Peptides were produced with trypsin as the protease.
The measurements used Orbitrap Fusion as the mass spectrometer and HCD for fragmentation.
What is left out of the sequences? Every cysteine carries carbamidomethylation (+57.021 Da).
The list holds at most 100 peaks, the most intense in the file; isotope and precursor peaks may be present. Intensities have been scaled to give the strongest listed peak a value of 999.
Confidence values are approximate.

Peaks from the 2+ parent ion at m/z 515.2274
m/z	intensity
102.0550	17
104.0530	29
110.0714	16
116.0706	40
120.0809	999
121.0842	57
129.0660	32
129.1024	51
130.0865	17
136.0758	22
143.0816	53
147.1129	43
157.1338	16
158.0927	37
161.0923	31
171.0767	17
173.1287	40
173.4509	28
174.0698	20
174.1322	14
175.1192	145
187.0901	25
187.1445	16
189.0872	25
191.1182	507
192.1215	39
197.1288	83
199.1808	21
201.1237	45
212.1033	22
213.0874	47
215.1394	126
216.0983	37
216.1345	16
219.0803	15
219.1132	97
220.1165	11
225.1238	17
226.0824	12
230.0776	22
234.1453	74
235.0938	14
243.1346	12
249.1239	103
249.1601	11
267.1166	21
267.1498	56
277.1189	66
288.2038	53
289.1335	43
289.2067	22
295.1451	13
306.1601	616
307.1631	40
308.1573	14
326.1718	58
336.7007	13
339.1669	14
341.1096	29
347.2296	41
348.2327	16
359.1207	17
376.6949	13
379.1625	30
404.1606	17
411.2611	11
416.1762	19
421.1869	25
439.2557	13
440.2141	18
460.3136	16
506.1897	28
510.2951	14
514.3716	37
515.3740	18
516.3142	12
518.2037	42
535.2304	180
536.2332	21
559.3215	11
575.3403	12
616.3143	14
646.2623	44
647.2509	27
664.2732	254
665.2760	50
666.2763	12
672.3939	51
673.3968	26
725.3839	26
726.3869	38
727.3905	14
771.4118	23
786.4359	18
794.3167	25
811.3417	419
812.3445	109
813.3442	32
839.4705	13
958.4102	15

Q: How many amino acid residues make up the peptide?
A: It contains 8 residues.

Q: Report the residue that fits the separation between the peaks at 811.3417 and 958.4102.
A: Spacing 147.0685 -> phenylalanine (F), residue mass 147.0684.

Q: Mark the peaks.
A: 175.1192 y1 +R, 306.1601 y2 +M, 421.1869 y3 +D, 535.2304 y4 +N, 664.2732 y5 +E, 811.3417 y6 +F, 958.4102 y7 +F, 219.1132 b2 +AF, 158.0927 y1-NH3, 289.1335 y2-NH3, 404.1606 y3-NH3, 518.2037 y4-NH3, 646.2623 y5-H2O, 647.2509 y5-NH3, 794.3167 y6-NH3, 191.1182 a2, 230.0776 internal-ND, 249.1239 internal-FE-CO, 267.1498 internal-FF-CO, 277.1189 internal-FE, 295.1451 internal-FF, 341.1096 internal-END-H2O, 359.1207 internal-END, 506.1897 internal-FEND, 102.0550 E immonium, 104.0530 M immonium, 120.0809 F immonium, 121.0842 F immonium M+1, 192.1215 a2 M+1, 220.1165 b2 M+1, 307.1631 y2 M+1, 536.2332 y4 M+1, 665.2760 y5 M+1, 666.2763 y5 M+2, 812.3445 y6 M+1, 813.3442 y6 M+2

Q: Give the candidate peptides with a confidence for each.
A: AFFENDMR
Posterior probability: 99%

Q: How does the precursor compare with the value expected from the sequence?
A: Theoretical m/z = 515.2266, thus error = +1.6 ppm.

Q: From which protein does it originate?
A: Phenylalanine--tRNA ligase alpha subunit (pheS, Q8RHB4), residues 325 to 332.

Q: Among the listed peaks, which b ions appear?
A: b2.